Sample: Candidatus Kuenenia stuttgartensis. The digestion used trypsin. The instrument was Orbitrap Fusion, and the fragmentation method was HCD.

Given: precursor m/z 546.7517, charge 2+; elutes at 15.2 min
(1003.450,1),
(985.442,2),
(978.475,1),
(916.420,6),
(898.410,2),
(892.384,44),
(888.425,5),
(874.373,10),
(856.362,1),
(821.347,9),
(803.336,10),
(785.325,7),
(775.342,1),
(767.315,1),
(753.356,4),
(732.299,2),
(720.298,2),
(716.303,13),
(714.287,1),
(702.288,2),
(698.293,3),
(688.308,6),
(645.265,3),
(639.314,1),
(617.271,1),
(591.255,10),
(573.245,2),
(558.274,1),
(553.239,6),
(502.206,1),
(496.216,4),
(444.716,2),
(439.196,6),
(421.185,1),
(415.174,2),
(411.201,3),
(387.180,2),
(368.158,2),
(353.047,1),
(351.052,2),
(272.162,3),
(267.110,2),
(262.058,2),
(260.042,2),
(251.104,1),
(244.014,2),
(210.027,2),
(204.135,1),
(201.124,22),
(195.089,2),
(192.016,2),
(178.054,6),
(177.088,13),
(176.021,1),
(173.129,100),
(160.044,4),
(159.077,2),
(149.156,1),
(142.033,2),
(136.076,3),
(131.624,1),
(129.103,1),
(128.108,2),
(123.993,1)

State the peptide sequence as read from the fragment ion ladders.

Precursor: m/z 546.7517; charge: 2+; neutral mass: 1091.489 Da.

Reading the y ions from the C-terminus, with water plus a proton (19.018) as the start:
y2 177.088: +158.070 = a gap that may be A + S, or G + T (this step gives no order)
y(n) 591.255: +414.167 = residues not identified by this step
y(n) 720.298: +129.043 = E
y(n) 821.347: +101.049 = T
y(n) 892.384: +71.037 = A
From the last y ion to the whole peptide (MH+): 200.11 = a gap that may be L/I + S, or T + V (this step gives no order)

Beginning at a proton (1.007), read the b ions from the N-terminus:
b2 201.124: +200.117 = a gap that may be L/I + S, or T + V (this step gives no order)
b3 272.162: +71.038 = A
b(n) 639.314: +367.152 = residues not identified by this step
b(n) 753.356: +114.042 = a mass that would fit N, or G + G
b(n) 916.420: +163.064 = Y
b(n) 1003.450: +87.030 = S
End of the b ladder to MH+ - H2O: 71.04 = A

Given the precursor mass, the b ion at 639.314 and the y ion at 591.255 break bonds that are 137.07 apart: H

From these steps alone: [200.117]ATEH[114.042]YSA.

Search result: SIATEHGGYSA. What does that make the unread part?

Gap 200.117 -> SI (200.116)
Gap 114.042 -> GG (114.043)
The whole peptide comes to 1091.488 Da, against 1091.489 measured.

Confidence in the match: very strong
Labelled peaks:
177.088  y2
591.255  y6
720.298  y7
821.347  y8
892.384  y9
201.124  b2
272.162  b3
639.314  b6
753.356  b8
916.420  b9
1003.450  b10
159.077  y2-H2O
573.245  y6-H2O
702.288  y7-H2O
803.336  y8-H2O
874.373  y9-H2O
898.410  b9-H2O
985.442  b10-H2O
173.129  a2
888.425  a9
195.089  HG internal
251.104  YS internal
267.110  EH internal
368.158  TEH internal
415.174  HGGY internal
439.196  ATEH internal
136.076  immonium Y